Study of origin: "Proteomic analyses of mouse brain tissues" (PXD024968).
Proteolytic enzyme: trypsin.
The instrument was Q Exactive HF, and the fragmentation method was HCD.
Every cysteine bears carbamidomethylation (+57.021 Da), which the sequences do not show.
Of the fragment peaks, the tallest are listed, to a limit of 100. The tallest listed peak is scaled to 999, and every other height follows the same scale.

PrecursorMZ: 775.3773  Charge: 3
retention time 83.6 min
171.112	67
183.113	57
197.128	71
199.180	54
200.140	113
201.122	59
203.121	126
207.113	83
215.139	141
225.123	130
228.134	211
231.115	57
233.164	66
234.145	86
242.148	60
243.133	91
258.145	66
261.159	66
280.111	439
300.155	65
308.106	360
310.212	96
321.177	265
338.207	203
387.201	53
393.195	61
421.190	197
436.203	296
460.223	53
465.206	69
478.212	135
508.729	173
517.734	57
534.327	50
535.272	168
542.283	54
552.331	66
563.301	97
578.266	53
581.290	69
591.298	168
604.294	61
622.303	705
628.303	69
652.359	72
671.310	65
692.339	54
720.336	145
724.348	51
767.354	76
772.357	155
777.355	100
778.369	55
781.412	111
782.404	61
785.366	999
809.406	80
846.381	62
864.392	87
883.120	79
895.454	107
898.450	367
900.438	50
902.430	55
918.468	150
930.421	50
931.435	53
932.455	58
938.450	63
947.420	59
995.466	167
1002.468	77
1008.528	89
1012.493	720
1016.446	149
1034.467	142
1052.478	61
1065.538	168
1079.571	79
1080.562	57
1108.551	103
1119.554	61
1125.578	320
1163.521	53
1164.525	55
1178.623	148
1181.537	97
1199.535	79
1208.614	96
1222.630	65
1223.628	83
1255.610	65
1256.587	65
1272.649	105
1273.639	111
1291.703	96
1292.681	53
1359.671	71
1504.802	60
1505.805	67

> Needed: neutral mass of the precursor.
Neutral mass: 2323.110 Da; formula: (m/z − 1.00728) × 3.

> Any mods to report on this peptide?
Modifications to report: none.

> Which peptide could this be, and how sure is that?
CFIGLEGSTSFLNLYSVDSSK [very strong]

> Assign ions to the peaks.
171.11	int. IG
200.14	int. LN-28
215.14	int. LE-28
225.12	int. LE-18
228.13	int. LN
233.16	int. FI-28
234.15	y2
243.13	int. LE
261.16	int. FI
280.11	a2
300.16	int. GLE
308.11	b2
321.18	y3
421.19	b3
436.20	y4
478.21	b4
535.27	y5
563.30	a5
591.30	b5
604.29	y6-18
622.30	y6
692.34	a6
720.34	b6
767.35	y7-18
777.36	b7
785.37	y7
846.38	b8-18
864.39	b8
898.45	y8
947.42	b9-18
995.47	y9-17
1012.49	y9
1034.47	b10-18
1052.48	b10
1108.55	y10-17
1125.58	y10
1181.54	b11-18
1199.54	b11
1255.61	y11-17
1272.65	y11
1359.67	y12

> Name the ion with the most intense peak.
That's y7 at m/z 785.366, in other words the last 7 residues (YSVDSSK), charge 1+.

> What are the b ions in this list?
b2, b3, b4, b5, b6, b7, b8, b10 and b11.